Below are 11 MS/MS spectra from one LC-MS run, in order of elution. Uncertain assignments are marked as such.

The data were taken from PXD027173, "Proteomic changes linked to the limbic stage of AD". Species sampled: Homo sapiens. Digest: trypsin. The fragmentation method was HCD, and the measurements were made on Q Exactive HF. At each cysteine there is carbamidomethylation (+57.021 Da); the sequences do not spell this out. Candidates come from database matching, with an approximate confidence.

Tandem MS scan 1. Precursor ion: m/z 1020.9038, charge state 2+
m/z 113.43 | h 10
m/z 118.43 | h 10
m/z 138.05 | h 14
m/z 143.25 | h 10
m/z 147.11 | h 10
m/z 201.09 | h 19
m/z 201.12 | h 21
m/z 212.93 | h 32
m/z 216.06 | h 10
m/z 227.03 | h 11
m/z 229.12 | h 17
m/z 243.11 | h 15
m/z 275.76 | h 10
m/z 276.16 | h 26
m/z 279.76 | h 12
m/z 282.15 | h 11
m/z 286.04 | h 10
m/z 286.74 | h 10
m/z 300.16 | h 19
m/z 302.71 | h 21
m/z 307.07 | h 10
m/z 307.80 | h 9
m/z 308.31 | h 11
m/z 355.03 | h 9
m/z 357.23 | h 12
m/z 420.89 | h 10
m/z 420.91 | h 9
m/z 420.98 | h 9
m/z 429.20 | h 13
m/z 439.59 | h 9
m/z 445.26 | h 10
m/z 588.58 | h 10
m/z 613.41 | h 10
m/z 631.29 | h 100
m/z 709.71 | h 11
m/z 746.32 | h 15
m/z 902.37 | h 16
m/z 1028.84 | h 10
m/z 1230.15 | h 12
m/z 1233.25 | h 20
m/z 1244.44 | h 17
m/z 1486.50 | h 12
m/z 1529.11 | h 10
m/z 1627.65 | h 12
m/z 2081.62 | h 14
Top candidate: EVAENQQNQS(+79.97)SDPEEEK
Confidence in the match: low
Close rivals: EVAENQQNQSS(+79.97)DPEEEK [low]
Fragment matches, taking the likeliest candidate: 147.11 (y1); 201.12 (a2); 229.12 (b2); 276.16 (y2); 282.15 (b3-H2O); 300.16 (b3); 429.20 (b4); 631.29 (y5); 746.32 (y6); 902.37 (y8-H3PO4)

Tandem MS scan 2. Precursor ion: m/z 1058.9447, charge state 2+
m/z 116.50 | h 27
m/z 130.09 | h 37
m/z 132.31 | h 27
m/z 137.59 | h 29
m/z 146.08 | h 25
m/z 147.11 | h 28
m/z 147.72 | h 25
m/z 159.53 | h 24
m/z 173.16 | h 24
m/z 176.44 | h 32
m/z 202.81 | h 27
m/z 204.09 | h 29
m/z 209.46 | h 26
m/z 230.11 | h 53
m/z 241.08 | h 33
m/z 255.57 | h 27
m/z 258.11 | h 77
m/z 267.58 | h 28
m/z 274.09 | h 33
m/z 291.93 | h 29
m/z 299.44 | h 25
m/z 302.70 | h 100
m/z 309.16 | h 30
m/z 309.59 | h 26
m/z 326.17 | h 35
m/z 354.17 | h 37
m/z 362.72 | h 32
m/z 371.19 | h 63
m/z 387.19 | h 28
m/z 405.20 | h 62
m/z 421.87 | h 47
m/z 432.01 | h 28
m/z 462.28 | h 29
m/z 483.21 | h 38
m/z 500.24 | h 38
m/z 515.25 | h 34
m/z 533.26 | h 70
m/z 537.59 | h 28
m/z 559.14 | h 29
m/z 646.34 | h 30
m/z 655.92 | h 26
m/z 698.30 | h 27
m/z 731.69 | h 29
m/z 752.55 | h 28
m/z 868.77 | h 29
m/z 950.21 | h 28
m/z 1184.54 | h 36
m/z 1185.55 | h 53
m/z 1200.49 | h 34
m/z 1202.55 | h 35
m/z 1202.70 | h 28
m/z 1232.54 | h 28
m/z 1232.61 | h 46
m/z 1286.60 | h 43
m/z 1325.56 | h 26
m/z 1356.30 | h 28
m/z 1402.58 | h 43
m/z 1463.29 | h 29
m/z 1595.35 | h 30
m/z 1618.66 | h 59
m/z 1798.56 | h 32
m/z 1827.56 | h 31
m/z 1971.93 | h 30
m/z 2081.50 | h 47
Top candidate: QEIESETTS(+79.97)EEQIQEEK
Confidence in the match: medium
Close rivals: QEIESETT(+79.97)SEEQIQEEK [very low]
Fragment matches, taking the likeliest candidate: 130.09 (y1-NH3); 147.11 (y1); 230.11 (a2); 241.08 (b2-NH3); 258.11 (b2); 354.17 (b3-NH3); 371.19 (b3); 387.19 (y3-H2O); 405.20 (y3); 483.21 (b4-NH3); 500.24 (b4); 515.25 (y4-H2O); 533.26 (y4); 646.34 (y5); 698.30 (b6-H2O); 1202.55 (y10-H3PO4)

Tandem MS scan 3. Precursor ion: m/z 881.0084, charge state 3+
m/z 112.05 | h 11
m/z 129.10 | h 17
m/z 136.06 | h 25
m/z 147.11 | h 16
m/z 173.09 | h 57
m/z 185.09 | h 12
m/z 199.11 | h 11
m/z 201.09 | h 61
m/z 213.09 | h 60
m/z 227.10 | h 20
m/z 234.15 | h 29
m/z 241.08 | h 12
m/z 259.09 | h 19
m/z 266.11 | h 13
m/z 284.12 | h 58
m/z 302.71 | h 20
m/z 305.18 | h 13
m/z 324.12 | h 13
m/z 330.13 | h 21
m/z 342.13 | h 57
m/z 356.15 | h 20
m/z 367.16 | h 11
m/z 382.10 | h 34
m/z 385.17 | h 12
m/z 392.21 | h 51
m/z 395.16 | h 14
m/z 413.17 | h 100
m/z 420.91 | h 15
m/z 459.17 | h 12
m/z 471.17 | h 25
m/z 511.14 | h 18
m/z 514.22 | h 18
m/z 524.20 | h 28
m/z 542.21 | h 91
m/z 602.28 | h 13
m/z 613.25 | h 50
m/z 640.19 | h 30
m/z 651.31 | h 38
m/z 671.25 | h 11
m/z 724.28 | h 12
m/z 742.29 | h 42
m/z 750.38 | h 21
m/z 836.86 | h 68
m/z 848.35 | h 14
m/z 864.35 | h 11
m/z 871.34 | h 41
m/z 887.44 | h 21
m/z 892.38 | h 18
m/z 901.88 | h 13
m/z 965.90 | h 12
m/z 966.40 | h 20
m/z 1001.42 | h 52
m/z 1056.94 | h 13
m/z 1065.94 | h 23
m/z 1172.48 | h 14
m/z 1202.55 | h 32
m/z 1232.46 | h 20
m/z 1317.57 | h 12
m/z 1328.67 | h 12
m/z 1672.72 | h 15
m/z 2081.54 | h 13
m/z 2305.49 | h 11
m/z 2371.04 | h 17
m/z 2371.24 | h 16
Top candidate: AET(+79.97)EEAEEPEEDGEEHVCVSASK
Confidence in the match: high
Error: -0.9 ppm
Fragment matches: 129.10 (y1-H2O); 147.11 (y1); 173.09 (a2); 199.11 (internal-EP-CO); 201.09 (b2); 227.10 (internal-EP); 234.15 (y2); 241.08 (internal-EE-H2O); 259.09 (internal-EE); 284.12 (b3-H3PO4); 305.18 (y3); 330.13 (internal-EEA); 356.15 (internal-EEP); 382.10 (b3); 392.21 (y4); 413.17 (b4-H3PO4); 459.17 (internal-EEAE); 471.17 (internal-PEED); 511.14 (b4); 542.21 (b5-H3PO4); 613.25 (b6-H3PO4); 640.19 (b5); 651.31 (y6); 742.29 (b7-H3PO4); 750.38 (y7); 836.86 (y15²⁺); 848.35 (prec-H3PO4³⁺); 871.34 (b8-H3PO4); 887.44 (y8); 892.38 (y16-H2O²⁺); 965.90 (y17²⁺); 966.40 (y17²⁺+i); 1001.42 (y18²⁺); 1056.94 (y19-H2O²⁺); 1065.94 (y19²⁺); 1202.55 (y11); 1317.57 (y12); 1672.72 (y15)

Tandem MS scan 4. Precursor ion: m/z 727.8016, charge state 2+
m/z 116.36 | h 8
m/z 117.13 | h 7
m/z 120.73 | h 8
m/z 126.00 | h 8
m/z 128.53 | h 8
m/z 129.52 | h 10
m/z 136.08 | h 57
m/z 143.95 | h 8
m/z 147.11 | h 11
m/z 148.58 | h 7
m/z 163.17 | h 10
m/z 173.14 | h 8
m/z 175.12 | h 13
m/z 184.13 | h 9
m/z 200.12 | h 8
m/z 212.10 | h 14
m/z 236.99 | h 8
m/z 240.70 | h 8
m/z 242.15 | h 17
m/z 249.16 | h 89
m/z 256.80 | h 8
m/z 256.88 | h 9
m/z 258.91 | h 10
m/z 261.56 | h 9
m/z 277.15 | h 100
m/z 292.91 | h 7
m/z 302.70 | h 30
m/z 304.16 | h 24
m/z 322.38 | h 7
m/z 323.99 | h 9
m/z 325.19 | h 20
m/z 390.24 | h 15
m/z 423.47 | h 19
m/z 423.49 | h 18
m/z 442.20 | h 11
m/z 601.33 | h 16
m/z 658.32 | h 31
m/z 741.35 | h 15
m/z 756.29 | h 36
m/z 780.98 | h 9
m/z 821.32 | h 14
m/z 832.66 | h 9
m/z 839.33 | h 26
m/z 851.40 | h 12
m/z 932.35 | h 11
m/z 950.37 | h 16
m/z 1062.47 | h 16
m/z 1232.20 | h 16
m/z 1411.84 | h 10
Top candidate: LYLQT(+79.97)PTSS(+79.97)ER
Confidence in the match: low
Close rivals: LYLQT(+79.97)PTS(+79.97)SER [very low]; LYLQT(+79.97)PT(+79.97)SSER [very low]
Fragment matches, taking the likeliest candidate: 136.08 (imm Y); 175.12 (y1); 242.15 (internal-LQ); 249.16 (a2); 277.15 (b2); 304.16 (y2); 390.24 (b3); 601.33 (b5-H3PO4); 658.32 (y6-H3PO4); 756.29 (y6); 839.33 (y7-H3PO4)

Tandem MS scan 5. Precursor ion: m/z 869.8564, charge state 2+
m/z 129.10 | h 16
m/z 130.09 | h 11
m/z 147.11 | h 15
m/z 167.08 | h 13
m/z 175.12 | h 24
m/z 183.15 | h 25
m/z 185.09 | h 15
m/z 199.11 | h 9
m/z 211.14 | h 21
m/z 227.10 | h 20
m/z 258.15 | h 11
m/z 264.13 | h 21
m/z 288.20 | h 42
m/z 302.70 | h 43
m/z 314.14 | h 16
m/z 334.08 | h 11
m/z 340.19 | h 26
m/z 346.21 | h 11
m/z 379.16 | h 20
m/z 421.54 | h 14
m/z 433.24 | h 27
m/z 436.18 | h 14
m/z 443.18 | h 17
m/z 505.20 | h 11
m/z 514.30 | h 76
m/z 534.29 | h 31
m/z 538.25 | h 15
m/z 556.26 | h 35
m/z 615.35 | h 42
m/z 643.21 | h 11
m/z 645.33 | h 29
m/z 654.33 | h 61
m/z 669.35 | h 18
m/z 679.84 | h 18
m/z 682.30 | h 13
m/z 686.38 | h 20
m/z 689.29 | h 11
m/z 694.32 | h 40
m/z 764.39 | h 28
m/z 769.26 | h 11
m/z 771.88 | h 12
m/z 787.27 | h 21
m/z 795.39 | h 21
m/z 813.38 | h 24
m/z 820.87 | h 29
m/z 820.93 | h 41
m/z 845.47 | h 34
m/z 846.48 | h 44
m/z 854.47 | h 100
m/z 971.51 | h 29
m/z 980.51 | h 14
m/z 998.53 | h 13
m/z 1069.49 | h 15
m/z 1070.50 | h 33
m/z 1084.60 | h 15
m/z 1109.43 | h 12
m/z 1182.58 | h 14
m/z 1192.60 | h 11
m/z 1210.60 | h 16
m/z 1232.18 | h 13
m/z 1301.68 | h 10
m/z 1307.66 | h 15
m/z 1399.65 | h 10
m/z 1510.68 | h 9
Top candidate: S(+79.97)PS(+79.97)PPDGSPAATPEIR
Confidence in the match: high
Error: -1.7 ppm
Fragment matches: 167.08 (b2-H3PO4); 175.12 (y1); 288.20 (y2); 334.08 (b3-H3PO4); 340.19 (internal-PEI); 514.30 (y4); 615.35 (y5); 643.21 (b6-H3PO4); 645.33 (y13-H2O²⁺); 654.33 (y13²⁺); 686.38 (y6); 787.27 (b8-H3PO4); 820.87 (prec-H3PO4²⁺); 854.47 (y8); 980.51 (y10-H2O); 998.53 (y10); 1192.60 (y12-H2O); 1210.60 (y12); 1307.66 (y13)

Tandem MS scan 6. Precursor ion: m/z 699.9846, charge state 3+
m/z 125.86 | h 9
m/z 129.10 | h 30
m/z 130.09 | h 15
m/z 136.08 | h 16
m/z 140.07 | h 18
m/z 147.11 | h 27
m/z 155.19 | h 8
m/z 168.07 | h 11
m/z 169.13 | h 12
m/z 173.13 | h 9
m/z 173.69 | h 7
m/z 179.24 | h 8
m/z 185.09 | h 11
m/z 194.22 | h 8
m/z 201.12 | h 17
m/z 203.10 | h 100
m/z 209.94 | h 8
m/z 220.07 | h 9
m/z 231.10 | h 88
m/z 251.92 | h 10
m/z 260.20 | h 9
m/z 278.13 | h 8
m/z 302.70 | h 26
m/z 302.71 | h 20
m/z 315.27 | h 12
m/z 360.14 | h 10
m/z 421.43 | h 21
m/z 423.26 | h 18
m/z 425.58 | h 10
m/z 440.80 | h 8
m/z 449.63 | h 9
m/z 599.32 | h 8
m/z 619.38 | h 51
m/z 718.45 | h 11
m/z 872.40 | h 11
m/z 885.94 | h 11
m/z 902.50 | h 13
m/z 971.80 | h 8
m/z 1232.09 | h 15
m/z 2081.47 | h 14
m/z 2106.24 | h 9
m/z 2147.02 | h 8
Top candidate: TEEDSKS(+79.97)IKS(+79.97)DVPVYLK
Confidence in the match: low
Close rivals: TEEDS(+79.97)KSIKS(+79.97)DVPVYLK [low]
Fragment matches, taking the likeliest candidate: 129.10 (y1-H2O); 130.09 (y1-NH3); 136.08 (imm Y); 147.11 (y1); 203.10 (a2); 231.10 (b2); 260.20 (y2); 360.14 (b3); 423.26 (y3); 619.38 (y5); 718.45 (y6); 872.40 (b8-H3PO4); 902.50 (y8-H3PO4)

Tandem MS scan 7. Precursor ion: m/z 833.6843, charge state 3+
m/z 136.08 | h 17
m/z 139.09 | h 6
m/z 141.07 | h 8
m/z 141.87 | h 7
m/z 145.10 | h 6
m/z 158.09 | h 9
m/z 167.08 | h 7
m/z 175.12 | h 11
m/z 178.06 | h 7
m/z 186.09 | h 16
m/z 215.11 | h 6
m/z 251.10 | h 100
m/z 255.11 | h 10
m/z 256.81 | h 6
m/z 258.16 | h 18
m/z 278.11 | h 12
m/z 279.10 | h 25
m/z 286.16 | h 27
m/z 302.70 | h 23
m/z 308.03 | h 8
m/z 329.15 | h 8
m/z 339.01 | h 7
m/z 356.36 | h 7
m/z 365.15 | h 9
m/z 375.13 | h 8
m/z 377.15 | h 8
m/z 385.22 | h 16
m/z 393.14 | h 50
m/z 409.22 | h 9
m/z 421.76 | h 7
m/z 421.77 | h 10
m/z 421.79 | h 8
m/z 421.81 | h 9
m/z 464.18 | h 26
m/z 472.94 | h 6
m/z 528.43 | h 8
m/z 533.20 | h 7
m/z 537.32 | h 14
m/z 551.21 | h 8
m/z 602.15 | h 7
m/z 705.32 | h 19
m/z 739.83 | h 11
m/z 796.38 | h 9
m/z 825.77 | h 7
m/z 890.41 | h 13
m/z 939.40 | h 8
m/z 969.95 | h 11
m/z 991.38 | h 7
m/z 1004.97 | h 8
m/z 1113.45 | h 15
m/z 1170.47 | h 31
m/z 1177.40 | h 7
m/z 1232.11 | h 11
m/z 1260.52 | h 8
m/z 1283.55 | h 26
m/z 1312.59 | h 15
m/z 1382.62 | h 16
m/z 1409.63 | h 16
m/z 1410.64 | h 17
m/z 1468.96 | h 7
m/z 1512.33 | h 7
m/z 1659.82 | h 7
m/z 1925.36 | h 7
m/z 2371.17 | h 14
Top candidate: DYNASASTIS(+79.97)PPSSMEEDKFSR
Confidence in the match: high
Error: +0.1 ppm
Fragment matches: 136.08 (imm Y); 158.09 (y1-NH3); 175.12 (y1); 186.09 (internal-NA); 251.10 (a2); 278.11 (internal-YN); 279.10 (b2); 365.15 (a3); 375.13 (b3-H2O); 393.14 (b3); 409.22 (y3); 464.18 (b4); 533.20 (b5-H2O); 537.32 (y4); 551.21 (b5); 705.32 (y12²⁺); 739.83 (y13-H3PO4²⁺); 796.38 (y14-H3PO4²⁺); 890.41 (y16-H3PO4²⁺); 939.40 (y16²⁺); 1004.97 (y19-H3PO4²⁺); 1312.59 (y11); 1409.63 (y12); 1410.64 (y12+i)

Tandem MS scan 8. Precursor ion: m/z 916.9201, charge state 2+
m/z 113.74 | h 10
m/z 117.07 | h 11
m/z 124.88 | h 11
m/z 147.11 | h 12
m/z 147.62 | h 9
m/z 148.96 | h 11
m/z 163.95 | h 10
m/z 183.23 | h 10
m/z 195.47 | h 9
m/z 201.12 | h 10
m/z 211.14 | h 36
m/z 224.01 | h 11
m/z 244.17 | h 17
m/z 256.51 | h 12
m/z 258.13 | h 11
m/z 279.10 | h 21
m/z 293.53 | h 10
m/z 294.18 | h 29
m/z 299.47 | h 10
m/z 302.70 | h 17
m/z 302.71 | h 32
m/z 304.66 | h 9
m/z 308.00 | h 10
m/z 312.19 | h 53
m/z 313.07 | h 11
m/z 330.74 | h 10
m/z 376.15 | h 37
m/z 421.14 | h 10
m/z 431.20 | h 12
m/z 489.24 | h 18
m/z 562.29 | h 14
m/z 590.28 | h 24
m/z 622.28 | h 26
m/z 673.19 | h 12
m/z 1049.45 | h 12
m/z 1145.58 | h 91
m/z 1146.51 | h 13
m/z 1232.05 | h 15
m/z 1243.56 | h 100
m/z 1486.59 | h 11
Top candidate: DYPLTPPPS(+79.97)PTVDEPK
Confidence in the match: medium
Close rivals: DYPLTPPPSPT(+79.97)VDEPK [very low]
Fragment matches, taking the likeliest candidate: 147.11 (y1); 201.12 (internal-TV); 211.14 (internal-PL); 244.17 (y2); 279.10 (b2); 294.18 (internal-PLT-H2O); 312.19 (internal-PLT); 376.15 (b3); 489.24 (b4); 562.29 (a5); 590.28 (b5); 622.28 (y11²⁺); 1049.45 (y9); 1145.58 (y11-H3PO4); 1146.51 (y10); 1243.56 (y11)

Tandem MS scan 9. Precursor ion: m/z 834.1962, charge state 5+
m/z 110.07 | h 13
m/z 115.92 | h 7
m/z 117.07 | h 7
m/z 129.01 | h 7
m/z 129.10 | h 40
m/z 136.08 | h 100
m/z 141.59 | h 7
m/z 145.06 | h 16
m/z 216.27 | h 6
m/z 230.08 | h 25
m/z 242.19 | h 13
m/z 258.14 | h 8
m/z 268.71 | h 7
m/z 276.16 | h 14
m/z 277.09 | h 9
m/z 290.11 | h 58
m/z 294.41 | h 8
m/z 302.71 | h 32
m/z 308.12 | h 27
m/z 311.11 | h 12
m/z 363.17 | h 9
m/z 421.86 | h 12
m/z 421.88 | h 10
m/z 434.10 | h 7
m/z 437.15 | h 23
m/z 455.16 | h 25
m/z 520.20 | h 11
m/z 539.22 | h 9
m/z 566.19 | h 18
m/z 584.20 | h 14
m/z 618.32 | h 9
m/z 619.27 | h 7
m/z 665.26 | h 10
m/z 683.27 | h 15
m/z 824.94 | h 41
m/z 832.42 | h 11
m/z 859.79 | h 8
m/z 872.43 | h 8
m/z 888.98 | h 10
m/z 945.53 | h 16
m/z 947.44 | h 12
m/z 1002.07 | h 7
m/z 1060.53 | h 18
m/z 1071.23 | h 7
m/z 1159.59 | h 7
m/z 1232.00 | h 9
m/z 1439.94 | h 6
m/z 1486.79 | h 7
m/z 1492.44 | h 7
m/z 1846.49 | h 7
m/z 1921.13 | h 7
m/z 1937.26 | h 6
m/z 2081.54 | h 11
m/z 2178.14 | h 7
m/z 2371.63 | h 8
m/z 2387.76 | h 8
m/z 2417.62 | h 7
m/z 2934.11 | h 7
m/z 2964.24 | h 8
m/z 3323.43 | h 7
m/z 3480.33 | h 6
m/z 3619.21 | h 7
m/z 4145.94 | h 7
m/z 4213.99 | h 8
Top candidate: GSYM(+15.99)EVEDNRS(+79.97)QVETDDLILKPGVVHVIDVDRGEEK
Confidence in the match: low
Close rivals: GSYM(+15.99)EVEDNRSQVET(+79.97)DDLILKPGVVHVIDVDRGEEK [very low]
Fragment matches, taking the likeliest candidate: 110.07 (imm H); 117.07 (a2); 129.10 (y1-H2O); 136.08 (imm Y); 145.06 (b2); 242.19 (internal-LK); 258.14 (y2-H2O); 276.16 (y2); 277.09 (internal-M(+15.99)E); 290.11 (b3-H2O); 308.12 (b3); 311.11 (internal-YM(+15.99)); 437.15 (b4-H2O); 455.16 (b4); 520.20 (b5-CH4SO); 539.22 (internal-YM(+15.99)EV); 566.19 (b5-H2O); 584.20 (b5); 618.32 (y5); 619.27 (b6-CH4SO); 665.26 (b6-H2O); 683.27 (b6); 824.94 (y15²⁺); 832.42 (y7); 888.98 (y16²⁺); 945.53 (y17²⁺); 947.44 (y8); 1002.07 (y18²⁺); 1060.53 (y9); 1159.59 (y10)

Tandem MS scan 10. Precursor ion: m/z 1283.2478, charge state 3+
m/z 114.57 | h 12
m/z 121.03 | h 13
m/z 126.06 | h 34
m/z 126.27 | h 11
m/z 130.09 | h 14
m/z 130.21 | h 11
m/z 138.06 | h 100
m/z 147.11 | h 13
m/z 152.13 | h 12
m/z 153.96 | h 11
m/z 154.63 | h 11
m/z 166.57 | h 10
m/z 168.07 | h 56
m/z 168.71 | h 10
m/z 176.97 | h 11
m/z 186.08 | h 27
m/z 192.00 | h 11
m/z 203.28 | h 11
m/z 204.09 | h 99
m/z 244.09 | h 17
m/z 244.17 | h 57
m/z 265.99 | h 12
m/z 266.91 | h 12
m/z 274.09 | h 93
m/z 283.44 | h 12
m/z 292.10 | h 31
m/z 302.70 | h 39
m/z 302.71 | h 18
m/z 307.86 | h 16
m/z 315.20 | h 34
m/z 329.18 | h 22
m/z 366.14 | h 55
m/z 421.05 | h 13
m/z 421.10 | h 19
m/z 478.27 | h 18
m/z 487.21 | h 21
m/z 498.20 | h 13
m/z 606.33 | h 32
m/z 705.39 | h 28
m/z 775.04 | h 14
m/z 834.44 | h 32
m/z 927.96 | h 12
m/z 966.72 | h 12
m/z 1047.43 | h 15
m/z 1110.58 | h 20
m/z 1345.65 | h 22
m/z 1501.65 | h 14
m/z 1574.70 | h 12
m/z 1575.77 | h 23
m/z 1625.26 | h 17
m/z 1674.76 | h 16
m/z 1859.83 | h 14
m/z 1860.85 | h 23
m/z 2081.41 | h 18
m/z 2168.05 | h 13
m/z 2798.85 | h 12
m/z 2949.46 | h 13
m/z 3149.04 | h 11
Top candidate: SIQYTDAGEYICTASNTIGQDSQSM(+15.99)YLEVQYAPK
Confidence in the match: fairly high
Error: -0.6 ppm
Fragment matches: 130.09 (y1-NH3); 147.11 (y1); 244.09 (internal-DAG); 244.17 (y2); 315.20 (y3); 329.18 (b3); 478.27 (y4); 606.33 (y5); 705.39 (y6); 834.44 (y7); 1110.58 (y9); 1674.76 (y14)

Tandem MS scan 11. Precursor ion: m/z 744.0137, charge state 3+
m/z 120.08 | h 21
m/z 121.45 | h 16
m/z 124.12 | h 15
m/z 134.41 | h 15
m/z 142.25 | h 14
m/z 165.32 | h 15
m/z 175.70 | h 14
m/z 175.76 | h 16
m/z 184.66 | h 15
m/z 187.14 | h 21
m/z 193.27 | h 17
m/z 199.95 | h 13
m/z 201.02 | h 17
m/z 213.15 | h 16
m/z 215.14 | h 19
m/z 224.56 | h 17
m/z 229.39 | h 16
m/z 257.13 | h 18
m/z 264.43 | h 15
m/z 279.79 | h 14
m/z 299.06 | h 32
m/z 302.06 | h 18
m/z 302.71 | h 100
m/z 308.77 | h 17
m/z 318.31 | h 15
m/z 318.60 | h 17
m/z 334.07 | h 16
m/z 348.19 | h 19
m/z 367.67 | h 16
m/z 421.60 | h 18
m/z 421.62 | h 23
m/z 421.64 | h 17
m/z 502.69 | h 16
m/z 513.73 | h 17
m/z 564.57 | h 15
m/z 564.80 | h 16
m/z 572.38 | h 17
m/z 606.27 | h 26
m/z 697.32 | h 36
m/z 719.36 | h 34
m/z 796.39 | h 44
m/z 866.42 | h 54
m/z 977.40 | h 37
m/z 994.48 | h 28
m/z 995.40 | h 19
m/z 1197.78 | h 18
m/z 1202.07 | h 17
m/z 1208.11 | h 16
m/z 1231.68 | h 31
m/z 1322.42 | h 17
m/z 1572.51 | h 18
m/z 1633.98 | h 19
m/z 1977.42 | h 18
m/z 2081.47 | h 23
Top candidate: TGS(+79.97)PGSEVVTLQQFLEESNK
Confidence in the match: low
Close rivals: T(+79.97)GSPGSEVVTLQQFLEESNK [very low]; TGSPGS(+79.97)EVVTLQQFLEESNK [very low]
Fragment matches, taking the likeliest candidate: 120.08 (imm F); 348.19 (y3); 606.27 (y5); 697.32 (b8-H3PO4); 719.36 (y6); 796.39 (b9-H3PO4); 866.42 (y7); 977.40 (b10-H2O); 994.48 (y8); 995.40 (b10)